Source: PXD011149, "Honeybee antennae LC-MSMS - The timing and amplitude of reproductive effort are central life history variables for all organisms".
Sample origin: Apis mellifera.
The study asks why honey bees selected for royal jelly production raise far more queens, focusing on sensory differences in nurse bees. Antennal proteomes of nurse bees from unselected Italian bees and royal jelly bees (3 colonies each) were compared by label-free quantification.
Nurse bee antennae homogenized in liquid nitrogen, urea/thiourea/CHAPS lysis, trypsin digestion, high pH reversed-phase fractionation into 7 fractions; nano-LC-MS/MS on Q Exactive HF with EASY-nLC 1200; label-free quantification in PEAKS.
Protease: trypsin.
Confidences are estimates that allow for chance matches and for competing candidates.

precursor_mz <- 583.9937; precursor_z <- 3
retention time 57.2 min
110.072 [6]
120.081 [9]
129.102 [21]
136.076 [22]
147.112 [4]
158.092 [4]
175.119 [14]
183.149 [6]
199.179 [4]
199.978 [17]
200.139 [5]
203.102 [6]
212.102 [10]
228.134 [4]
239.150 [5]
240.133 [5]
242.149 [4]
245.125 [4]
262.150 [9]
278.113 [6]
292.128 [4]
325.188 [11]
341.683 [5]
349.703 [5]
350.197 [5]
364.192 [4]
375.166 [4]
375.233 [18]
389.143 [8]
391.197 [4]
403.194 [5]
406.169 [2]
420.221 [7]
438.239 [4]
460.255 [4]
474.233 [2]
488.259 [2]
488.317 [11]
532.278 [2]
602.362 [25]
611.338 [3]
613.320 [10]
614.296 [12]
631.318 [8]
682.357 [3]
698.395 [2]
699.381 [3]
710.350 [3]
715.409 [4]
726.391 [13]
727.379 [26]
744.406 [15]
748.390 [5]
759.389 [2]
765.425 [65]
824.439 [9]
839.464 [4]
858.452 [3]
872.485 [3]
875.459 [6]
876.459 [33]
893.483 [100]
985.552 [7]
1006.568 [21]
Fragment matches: 175.12 (y1 +R); 262.15 (y2 +S); 375.23 (y3 +I); 488.32 (y4 +I); 602.36 (y5 +N); 765.43 (y6 +Y); 893.48 (y7 +Q); 1006.57 (y8 +I); 420.22 (b3 +QKY); 631.32 (b5 +PN); 744.41 (b6 +I); 985.55 (b8 +IQ); 158.09 (y1-NH3); 245.13 (y2-NH3); 748.39 (y6-NH3); 876.46 (y7-NH3); 438.24 (y7-H2O++); 239.15 (b2-H2O); 240.13 (b2-NH3); 120.08 (b2-H2O++); 403.19 (b3-NH3); 614.30 (b5-NH3); 726.39 (b6-H2O); 727.38 (b6-NH3); 364.19 (b6-NH3++); 200.14 (internal NI-CO); 212.10 (internal PN); 228.13 (internal NI); 242.15 (internal IQ); 278.11 (internal YN); 292.13 (internal QY); 325.19 (internal PNI); 375.17 (internal YPN); 391.20 (internal YNI); 406.17 (internal QYN); 136.08 (imm(Y))
Possible peptides:
  QKYPNIIQYNIISR [99%]
Modifications: none
Elemental formula: C80H128N22O22
Error: +1.1 ppm
Organism: Apis mellifera
Observed mass: 1748.959 Da